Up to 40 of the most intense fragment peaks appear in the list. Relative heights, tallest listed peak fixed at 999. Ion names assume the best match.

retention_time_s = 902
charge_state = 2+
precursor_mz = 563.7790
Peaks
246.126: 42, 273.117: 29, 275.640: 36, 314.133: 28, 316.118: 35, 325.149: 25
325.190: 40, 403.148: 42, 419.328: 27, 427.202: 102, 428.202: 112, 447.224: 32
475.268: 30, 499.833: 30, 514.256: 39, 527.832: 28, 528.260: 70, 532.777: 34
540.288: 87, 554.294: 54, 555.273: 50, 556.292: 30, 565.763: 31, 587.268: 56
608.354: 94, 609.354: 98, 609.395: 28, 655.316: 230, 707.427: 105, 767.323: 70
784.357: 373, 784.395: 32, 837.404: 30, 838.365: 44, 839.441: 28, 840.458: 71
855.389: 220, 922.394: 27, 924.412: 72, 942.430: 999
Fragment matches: 427.20 -> y3+, 540.29 -> y4+, 655.32 -> y5+, 784.36 -> y6+, 855.39 -> y7+, 428.20 -> y7++, 942.43 -> y8+, 528.26 -> y9++, 587.27 -> b6+, 837.40 -> b8+, 273.12 -> y2-NH3+, 767.32 -> y6-NH3+, 838.37 -> y7-NH3+, 924.41 -> y8-H2O+, 325.19 -> b4-H2O+, 555.27 -> precursor-NH3++, 403.15 -> int SAED
Assignment: AISAEDLHDR
Match probability: 0.99
Alternatives: none found
Formula: C46H75N15O18
Share of listed intensity explained: 73%
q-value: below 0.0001
Residues the ladder does not order: D9-R10

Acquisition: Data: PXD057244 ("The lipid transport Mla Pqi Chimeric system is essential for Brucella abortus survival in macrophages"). Taxon: Brucella abortus. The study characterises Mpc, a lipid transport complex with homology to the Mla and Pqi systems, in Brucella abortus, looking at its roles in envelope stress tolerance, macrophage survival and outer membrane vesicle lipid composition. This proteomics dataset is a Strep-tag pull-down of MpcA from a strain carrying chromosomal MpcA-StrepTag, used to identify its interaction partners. Conditions of this sample: material: cell lysate; extract: Strep-tag affinity pull-down of MpcA (MagStrep XT beads). The digest was prepared with trypsin. Data acquired on timsTOF Pro.